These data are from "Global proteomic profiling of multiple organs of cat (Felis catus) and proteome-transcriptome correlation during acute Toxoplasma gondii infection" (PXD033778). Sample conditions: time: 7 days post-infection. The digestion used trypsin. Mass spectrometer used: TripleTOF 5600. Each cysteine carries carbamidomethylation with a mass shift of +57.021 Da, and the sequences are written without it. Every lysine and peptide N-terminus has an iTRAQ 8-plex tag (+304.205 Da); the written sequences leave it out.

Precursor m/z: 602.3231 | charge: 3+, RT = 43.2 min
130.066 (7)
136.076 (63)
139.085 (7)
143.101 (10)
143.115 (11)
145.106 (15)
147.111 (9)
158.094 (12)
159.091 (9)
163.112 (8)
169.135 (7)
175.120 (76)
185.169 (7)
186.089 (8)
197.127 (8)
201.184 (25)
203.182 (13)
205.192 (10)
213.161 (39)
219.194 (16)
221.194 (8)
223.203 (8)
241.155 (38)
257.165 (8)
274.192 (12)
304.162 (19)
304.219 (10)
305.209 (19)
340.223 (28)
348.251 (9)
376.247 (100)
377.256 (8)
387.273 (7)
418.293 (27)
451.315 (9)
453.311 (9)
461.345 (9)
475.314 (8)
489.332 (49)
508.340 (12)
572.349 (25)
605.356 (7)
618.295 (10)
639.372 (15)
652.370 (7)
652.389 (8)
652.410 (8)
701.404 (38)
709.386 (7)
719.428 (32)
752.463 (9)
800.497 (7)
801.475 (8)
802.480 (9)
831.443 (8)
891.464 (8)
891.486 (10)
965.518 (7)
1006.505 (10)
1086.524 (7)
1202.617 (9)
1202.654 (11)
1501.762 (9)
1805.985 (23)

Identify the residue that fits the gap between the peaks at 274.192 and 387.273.
Gap of 113.081 observed, consistent with residue mass 113.084 for leucine or isoleucine (L/I).

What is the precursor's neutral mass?
Computed: 1803.947 Da. Method: (m/z − 1.00728) × 3.

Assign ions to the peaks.
| m/z | ion |
|---|---|
| 136.076 | immonium Y |
| 158.094 | y1-NH3 |
| 175.120 | y1 |
| 186.089 | internal-GQ |
| 213.161 | internal-IV |
| 257.165 | y2-NH3 |
| 274.192 | y2 |
| 305.209 | whole tag |
| 348.251 | a1 |
| 376.247 | b1 |
| 387.273 | y3 |
| 461.345 | a2 |
| 489.332 | b2 |
| 572.349 | y5 |
| 652.389 | b3 |
| 719.428 | y6 |
| 891.464 | y8 |
| 1006.505 | y9 |
| 1086.524 | b7 |

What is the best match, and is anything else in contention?
AIYFDGDFGQIVR
Probability correct: 0.99

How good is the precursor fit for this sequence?
The error is +0.7 ppm relative to the theoretical m/z of 602.3227.

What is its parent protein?
Elongation factor G, mitochondrial (GFM1, A0ABI7WXX5), residues 225 to 237.

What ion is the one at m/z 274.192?
m/z 274.192: y2, the last 2 residues (VR), charge 1+.

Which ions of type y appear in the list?
y1, y2, y3, y5, y6, y8 and y9.